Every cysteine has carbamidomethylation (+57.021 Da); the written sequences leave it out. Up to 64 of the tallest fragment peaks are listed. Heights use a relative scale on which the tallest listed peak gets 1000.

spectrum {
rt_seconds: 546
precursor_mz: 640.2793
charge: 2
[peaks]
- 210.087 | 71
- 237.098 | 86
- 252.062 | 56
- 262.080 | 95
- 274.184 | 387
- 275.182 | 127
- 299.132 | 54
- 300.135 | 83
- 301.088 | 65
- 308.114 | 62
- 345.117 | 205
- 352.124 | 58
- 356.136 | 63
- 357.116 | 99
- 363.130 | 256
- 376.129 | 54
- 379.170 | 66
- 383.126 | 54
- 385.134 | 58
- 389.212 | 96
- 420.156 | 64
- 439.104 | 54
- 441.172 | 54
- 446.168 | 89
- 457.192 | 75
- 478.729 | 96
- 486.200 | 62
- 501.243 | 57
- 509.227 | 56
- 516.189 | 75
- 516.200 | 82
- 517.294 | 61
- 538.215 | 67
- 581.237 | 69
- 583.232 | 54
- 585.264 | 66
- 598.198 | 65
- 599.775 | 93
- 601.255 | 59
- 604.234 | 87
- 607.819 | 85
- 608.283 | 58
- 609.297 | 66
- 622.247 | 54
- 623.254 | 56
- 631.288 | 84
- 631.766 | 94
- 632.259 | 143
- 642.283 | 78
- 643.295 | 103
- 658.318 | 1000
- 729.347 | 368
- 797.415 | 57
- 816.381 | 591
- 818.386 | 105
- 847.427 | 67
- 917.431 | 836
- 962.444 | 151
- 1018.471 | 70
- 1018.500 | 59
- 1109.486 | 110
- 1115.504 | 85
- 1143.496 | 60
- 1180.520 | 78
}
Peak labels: 262.080 [b2], 274.184 [y2], 299.132 [b3-64], 345.117 [b3-18], 363.130 [b3], 385.134 [int. PGDD], 389.212 [y3], 446.168 [b4-18], 604.234 [b6-18], 608.283 [precursor-64^2], 622.247 [b6], 631.766 [precursor-17^2], 658.318 [y6], 729.347 [y7], 816.381 [y8], 917.431 [y9], 1018.471 [y10], 1115.504 [y11-17]
Possible identities:
  M[Oxidation]NTTSAPGDDVR (very high)
Elemental formula: C49H82N16O22S | Precursor mass error: -5.5 ppm | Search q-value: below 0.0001 | Protein: Dedicator of cytokinesis protein 2 (Dock2, Q8C3J5) | Organism: Mus musculus | Stretches of unproven order: M1-N2, P7-D9, V11-R12

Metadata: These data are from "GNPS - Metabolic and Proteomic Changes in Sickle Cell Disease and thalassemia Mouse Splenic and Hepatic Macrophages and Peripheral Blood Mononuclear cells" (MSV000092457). The sample comes from Mus musculus. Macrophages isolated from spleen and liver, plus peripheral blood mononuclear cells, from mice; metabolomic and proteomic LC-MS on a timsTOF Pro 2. Sample conditions: material: spleen macrophages; health: beta-thalassemia; genotype: Hbbth3/+ (heterozygous beta1/beta2 globin deletion). The protein sample was treated with trypsin for digestion. Measured on timsTOF Pro 2.